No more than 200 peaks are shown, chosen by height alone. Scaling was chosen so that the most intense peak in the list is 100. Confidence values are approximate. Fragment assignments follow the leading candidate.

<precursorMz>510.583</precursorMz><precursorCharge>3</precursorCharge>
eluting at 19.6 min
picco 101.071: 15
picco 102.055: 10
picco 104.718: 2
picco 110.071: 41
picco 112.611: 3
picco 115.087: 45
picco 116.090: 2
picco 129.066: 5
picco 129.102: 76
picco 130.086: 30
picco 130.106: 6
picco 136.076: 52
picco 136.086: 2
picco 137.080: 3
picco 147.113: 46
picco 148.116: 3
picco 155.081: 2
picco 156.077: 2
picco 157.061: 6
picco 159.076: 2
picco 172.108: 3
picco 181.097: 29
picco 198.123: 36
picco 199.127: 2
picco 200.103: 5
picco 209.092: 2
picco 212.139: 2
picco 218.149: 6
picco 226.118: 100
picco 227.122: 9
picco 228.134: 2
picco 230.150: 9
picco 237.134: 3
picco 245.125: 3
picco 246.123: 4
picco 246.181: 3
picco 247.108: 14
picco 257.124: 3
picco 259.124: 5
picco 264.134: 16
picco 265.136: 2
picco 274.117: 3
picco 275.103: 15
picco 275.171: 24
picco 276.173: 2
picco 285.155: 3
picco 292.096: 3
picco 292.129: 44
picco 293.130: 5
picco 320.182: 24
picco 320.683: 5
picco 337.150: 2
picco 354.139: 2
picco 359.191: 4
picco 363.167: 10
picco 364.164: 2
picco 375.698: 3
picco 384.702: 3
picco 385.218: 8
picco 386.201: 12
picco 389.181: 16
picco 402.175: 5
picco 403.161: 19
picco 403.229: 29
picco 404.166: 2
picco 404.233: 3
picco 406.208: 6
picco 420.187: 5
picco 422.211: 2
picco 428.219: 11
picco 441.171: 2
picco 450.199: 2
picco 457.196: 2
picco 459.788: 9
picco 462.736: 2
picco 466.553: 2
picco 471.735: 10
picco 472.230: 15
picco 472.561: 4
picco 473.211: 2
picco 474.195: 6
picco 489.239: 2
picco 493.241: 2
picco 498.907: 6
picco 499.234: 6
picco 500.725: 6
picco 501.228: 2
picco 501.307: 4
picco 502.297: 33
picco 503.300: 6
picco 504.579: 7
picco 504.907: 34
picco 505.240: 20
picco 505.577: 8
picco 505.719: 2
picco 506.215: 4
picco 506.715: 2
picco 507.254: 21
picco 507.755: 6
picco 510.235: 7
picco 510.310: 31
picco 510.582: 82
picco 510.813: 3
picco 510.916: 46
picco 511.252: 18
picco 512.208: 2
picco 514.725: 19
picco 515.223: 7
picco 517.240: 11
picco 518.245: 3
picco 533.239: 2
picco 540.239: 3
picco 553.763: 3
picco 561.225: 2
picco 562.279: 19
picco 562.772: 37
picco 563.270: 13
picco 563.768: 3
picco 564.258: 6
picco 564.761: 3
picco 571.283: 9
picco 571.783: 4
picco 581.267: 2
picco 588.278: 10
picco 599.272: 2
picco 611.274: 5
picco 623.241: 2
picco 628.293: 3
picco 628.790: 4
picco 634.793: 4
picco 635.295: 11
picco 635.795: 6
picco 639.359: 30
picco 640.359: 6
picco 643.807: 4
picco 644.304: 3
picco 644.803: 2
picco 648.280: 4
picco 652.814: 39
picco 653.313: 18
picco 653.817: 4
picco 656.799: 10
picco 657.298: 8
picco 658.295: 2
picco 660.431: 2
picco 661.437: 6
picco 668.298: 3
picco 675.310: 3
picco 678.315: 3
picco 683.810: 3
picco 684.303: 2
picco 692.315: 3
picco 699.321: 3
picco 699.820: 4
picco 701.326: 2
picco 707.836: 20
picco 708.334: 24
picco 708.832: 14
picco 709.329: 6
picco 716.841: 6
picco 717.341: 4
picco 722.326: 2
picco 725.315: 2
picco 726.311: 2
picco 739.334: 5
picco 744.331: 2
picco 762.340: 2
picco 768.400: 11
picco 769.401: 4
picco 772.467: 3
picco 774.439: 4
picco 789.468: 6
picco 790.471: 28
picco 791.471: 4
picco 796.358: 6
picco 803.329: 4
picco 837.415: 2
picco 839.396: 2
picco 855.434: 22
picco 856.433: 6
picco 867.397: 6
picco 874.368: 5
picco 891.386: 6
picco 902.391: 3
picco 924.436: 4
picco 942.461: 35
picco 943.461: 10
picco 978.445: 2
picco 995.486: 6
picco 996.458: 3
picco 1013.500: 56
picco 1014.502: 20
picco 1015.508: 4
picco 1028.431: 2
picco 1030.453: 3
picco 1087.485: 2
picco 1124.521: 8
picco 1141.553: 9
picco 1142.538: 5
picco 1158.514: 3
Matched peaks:
m/z 147.113: y1
m/z 218.149: y2
m/z 275.171: y3
m/z 403.229: y4
m/z 502.297: y5
m/z 639.359: y6
m/z 320.182: y6^2
m/z 768.400: y7
m/z 384.702: y7^2
m/z 855.434: y8
m/z 428.219: y8^2
m/z 942.461: y9
m/z 471.735: y9^2
m/z 1013.500: y10
m/z 507.254: y10^2
m/z 1141.553: y11
m/z 571.283: y11^2
m/z 652.814: y12^2
m/z 716.841: y13^2
m/z 226.118: b2
m/z 389.181: b3
m/z 517.240: b4
m/z 588.278: b5
m/z 675.310: b6
m/z 762.340: b7
m/z 891.386: b8
m/z 514.725: b9^2
m/z 564.258: b10^2
m/z 628.293: b11^2
m/z 656.799: b12^2
m/z 692.315: b13^2
m/z 129.102: y1-18
m/z 130.086: y1-17
m/z 385.218: y4-18
m/z 386.201: y4-17
m/z 375.698: y7-18^2
m/z 837.415: y8-18
m/z 995.486: y10-18
m/z 562.279: y11-18^2
m/z 562.772: y11-17^2
m/z 643.807: y12-18^2
m/z 707.836: y13-18^2
m/z 708.334: y13-17^2
m/z 209.092: b2-17
m/z 499.234: b4-18
m/z 744.331: b7-18
m/z 505.719: b9-18^2
m/z 506.215: b9-17^2
m/z 648.280: b12-17^2
m/z 683.810: b13-17^2
m/z 198.123: a2
m/z 504.579: prec-18^3
m/z 504.907: prec-17^3
m/z 510.582: prec^3
m/z 129.066: int GA
m/z 159.076: int AS
m/z 172.108: int QA-28
m/z 200.103: int QA
m/z 228.134: int VQ
m/z 237.134: int HV
m/z 257.124: int QGA
m/z 264.134: int QY-28
m/z 285.155: int VQG
m/z 292.129: int QY
m/z 354.139: int SEH
m/z 363.167: int YQA
m/z 420.187: int QYQ
m/z 422.211: int HVQG
m/z 441.171: int SSEH
m/z 450.199: int YQAS
m/z 101.071: imm(Q)
m/z 102.055: imm(E)
m/z 110.071: imm(H)
m/z 136.076: imm(Y)
m/z 130.106: y1-18 isotope
m/z 137.080: imm(Y) isotope
m/z 148.116: y1 isotope
m/z 199.127: a2 isotope
m/z 227.122: b2 isotope
m/z 265.136: int QY-28 isotope
m/z 276.173: y3 isotope
m/z 293.130: int QY isotope
m/z 320.683: y6^2 isotope
m/z 404.233: y4 isotope
m/z 503.300: y5 isotope
m/z 505.240: prec-17^3 isotope
m/z 505.577: prec-17^3 2nd isotope
m/z 506.715: b9-17^2 isotope
m/z 507.755: y10^2 isotope
m/z 510.916: prec^3 isotope
m/z 511.252: prec^3 2nd isotope
m/z 515.223: b9^2 isotope
m/z 518.245: b4 isotope
m/z 563.270: y11-17^2 isotope
m/z 563.768: y11-17^2 2nd isotope
m/z 564.761: b10^2 isotope
m/z 571.783: y11^2 isotope
m/z 628.790: b11^2 isotope
m/z 640.359: y6 isotope
m/z 644.304: y12-18^2 isotope
m/z 644.803: y12-18^2 2nd isotope
m/z 653.313: y12^2 isotope
m/z 653.817: y12^2 2nd isotope
m/z 657.298: b12^2 isotope
m/z 708.832: y13-17^2 isotope
m/z 709.329: y13-17^2 2nd isotope
m/z 717.341: y13^2 isotope
m/z 769.401: y7 isotope
m/z 856.433: y8 isotope
m/z 943.461: y9 isotope
m/z 1014.502: y10 isotope
m/z 1015.508: y10 2nd isotope
Candidates:
1. PQYQASSEHVQGAK [99%]
Modified residues: none
Chemical formula: C65H100N20O23
Theoretical neutral mass: 1528.7270 Da
Cleavages seen: 13 of 13
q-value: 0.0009
Order taken from the database: none

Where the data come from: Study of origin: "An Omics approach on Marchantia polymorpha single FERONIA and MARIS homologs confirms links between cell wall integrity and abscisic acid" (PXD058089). Sample source (organism): Marchantia polymorpha. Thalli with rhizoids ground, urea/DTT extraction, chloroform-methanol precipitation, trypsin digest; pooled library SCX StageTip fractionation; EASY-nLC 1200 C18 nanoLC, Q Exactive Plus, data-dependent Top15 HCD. Experimental condition: run type: fraction series; material: thallus with rhizoids; pooled conditions: Tak-1, Tak-2, Mpfer-1, Mpmri-1; extract: strong cation exchange fractionation; fraction: SCX fraction 7. Protease used: trypsin. Acquired on Q Exactive Plus with HCD.